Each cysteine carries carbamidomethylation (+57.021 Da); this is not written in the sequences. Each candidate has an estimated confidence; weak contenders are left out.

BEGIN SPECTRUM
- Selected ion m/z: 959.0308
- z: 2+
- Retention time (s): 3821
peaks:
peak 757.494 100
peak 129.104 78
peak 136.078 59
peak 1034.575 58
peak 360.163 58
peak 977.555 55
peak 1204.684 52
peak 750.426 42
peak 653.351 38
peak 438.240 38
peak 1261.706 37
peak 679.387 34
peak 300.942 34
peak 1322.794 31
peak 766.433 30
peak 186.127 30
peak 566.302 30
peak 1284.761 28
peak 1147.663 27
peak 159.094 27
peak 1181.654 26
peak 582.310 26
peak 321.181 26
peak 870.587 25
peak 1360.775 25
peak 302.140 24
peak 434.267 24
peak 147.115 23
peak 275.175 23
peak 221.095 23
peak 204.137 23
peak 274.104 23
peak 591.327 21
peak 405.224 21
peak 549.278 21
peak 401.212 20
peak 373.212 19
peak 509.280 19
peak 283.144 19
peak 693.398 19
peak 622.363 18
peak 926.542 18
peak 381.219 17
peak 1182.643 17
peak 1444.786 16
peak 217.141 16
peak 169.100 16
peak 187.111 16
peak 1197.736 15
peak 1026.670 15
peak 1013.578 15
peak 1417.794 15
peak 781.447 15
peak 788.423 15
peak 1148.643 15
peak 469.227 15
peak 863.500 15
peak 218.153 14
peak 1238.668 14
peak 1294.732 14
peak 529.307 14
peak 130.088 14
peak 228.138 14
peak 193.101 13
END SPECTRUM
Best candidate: IMDLCSGNGVIPLLLSSK
P(correct): 99%
Modified residues: only the fixed ones
Calculated mass: 1916.0111 Da
Intensity explained: 26%
Fragment assignments: y1-H2O = 129.10; y1-NH3 = 130.09; y1 = 147.12; a2 = 217.14; y3 = 321.18; b3 = 360.16; y4 = 434.27; y7 = 757.49; y8 = 870.59; y10 = 1026.67; y12 = 1197.74; y13 = 1284.76; y14 = 1444.79

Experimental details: Conditions of this sample: material: bacterial cells; medium: meat simulation medium; time: exponential growth phase. The protein sample was treated with trypsin for digestion. Which instrument and fragmentation? Q Exactive HF-X and HCD.